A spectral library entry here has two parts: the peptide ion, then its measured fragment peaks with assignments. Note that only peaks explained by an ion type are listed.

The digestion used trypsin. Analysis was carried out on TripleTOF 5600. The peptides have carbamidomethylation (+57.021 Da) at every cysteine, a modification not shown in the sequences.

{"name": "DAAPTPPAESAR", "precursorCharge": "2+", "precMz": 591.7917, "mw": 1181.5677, "peakList": [[169.095, 11, "int(AP)"], [171.113, 24, "int(PT-28)"], [187.070, 50, "b2"], [199.108, 11, "int(PT)"], [258.107, 22, "b3"], [333.194, 8, "y3"], [355.163, 8, "b4"], [533.268, 28, "y5"], [630.324, 72, "y6"], [709.350, 9, "y7-18"], [710.353, 13, "y7-17"], [727.372, 100, "y7"], [828.419, 12, "y8"], [925.478, 80, "y9"]]}
Probability correct: 0.99